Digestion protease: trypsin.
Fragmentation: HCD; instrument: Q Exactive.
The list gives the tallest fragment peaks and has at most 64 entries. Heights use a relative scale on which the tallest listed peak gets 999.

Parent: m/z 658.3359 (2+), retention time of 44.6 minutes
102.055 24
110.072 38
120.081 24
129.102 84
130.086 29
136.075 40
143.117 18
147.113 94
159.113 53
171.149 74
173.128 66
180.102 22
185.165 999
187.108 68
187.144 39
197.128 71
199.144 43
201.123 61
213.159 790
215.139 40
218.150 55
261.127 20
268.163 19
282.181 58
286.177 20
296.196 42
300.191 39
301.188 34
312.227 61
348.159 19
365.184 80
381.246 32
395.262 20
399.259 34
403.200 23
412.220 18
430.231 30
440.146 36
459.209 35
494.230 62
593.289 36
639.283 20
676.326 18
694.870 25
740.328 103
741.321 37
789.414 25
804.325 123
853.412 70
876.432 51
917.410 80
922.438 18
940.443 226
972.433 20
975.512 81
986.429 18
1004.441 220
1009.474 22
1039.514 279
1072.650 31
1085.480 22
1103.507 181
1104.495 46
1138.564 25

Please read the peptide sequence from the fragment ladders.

The precursor's neutral mass is 1314.657 Da, given m/z 658.3359 and charge 2+.

y ladder, starting at 19.018 for water plus a proton, read from the C-terminus:
y1 147.113: +128.095 = K
y2 218.150: +71.037 = A
y3 365.184: +147.034 = M(+15.99)
y4 494.230: +129.046 = E
y6 804.325: +310.095 = perhaps M(+15.99) + Y (order unknown)
y7 917.410: +113.085 = L/I
y8 1004.441: +87.031 = S
y9 1103.507: +99.066 = V
Whole peptide (MH+) minus the last y ion: 212.16 = perhaps L/I + V (order unknown)

b series from the N-terminal end, starting value H+ (1.007):
b2 213.159: +212.152 = perhaps L/I + V (order unknown)
b3 312.227: +99.068 = V
b4 399.259: +87.032 = S

Combined: [212.152]VSL[310.095]EM[+15.9949]AK. These steps give only the mass of each gap. L stands for leucine or isoleucine, which have the same mass.

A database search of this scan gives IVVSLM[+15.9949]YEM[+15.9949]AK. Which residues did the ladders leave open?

IV weighs 212.152, for the gap of 212.152.
M[+15.9949]Y weighs 310.099, for the gap of 310.095.
Its calculated mass is 1314.656 Da, and the precursor gives 1314.657.

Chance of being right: 99%
Assigned peaks: {"102.055": "imm. E", "129.102": "y1-H2O", "130.086": "y1-NH3", "136.075": "imm. Y", "147.113": "y1", "159.113": "int(VS-CO)", "171.149": "int(VV-CO)", "185.165": "a2", "187.108": "int(VS)", "199.144": "int(VV)", "201.123": "y2-NH3", "213.159": "b2", "218.150": "y2", "261.127": "int(LM[+15.9949])", "268.163": "int(VVS-H2O)", "282.181": "int(VSL-H2O)", "286.177": "int(VVS)", "300.191": "int(VSL)", "301.188": "y3-CH4SO", "312.227": "b3", "348.159": "y3-NH3", "365.184": "y3", "381.246": "b4-H2O", "399.259": "b4", "430.231": "y4-CH4SO", "440.146": "int(M[+15.9949]YE)", "459.209": "y7(2+)", "494.230": "y4", "593.289": "y5-CH4SO", "639.283": "y5-H2O", "740.328": "y6-CH4SO", "804.325": "y6", "853.412": "y7-CH4SO", "917.410": "y7", "940.443": "y8-CH4SO", "986.429": "y8-H2O", "1004.441": "y8", "1039.514": "y9-CH4SO", "1103.507": "y9"}